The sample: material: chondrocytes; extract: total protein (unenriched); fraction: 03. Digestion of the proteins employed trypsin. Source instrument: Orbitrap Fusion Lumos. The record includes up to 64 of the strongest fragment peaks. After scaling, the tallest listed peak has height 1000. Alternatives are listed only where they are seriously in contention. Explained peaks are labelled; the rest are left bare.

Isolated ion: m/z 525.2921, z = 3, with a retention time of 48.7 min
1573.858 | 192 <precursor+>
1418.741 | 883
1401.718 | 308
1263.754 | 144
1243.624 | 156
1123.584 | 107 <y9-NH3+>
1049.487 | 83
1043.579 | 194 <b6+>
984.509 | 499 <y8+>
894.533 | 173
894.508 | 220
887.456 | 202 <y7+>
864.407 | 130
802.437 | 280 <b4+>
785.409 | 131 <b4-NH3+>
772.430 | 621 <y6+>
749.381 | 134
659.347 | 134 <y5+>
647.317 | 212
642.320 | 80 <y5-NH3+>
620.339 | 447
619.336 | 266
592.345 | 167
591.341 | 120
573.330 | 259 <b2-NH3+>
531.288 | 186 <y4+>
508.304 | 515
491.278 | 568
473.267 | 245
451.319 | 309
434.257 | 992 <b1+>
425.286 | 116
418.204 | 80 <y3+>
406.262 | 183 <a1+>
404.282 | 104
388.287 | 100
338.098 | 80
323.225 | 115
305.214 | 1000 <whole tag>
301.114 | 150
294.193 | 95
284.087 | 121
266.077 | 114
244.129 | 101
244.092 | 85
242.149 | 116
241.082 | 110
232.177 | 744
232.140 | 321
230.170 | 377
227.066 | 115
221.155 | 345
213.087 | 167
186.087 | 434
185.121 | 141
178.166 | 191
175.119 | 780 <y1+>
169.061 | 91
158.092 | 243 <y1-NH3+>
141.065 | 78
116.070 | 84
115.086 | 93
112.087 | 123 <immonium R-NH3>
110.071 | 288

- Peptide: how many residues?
  10 residues in total.

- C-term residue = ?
  The residue is arginine (R).

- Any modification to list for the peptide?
  Yes, the peptide has a TMTpro tag on the N-terminus.

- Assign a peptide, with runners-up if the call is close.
  #1 [TMTpro]-ERPDLQLQDR [0.99]

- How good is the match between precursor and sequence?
  The calculated m/z comes out at 525.2921, for an error of 0.0 ppm.

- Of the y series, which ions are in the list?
  y1, y3, y4, y5, y6, y7 and y8.

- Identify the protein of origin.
  General transcription factor 3C polypeptide 1 (Gtf3c1, Q8K284), residues 65 to 74.

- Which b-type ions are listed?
  b1, b4 and b6.